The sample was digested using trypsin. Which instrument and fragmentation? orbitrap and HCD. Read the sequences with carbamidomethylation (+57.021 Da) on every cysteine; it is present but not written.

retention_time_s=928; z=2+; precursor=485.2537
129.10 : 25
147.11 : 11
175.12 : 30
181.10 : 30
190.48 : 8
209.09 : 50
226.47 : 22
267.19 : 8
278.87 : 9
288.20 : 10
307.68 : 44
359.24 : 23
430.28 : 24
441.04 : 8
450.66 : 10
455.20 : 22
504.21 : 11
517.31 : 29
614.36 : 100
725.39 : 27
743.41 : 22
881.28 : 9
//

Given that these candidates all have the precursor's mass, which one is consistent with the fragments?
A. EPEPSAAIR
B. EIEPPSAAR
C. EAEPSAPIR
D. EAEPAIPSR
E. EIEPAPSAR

Option A, EPEPSAAIR.

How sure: near certain
Fragment assignments: y1 (175.12); b2-H2O (209.09); y2 (288.20); y6++ (307.68); y3 (359.24); y4 (430.28); y5 (517.31); y6 (614.36); y7-H2O (725.39); y7 (743.41)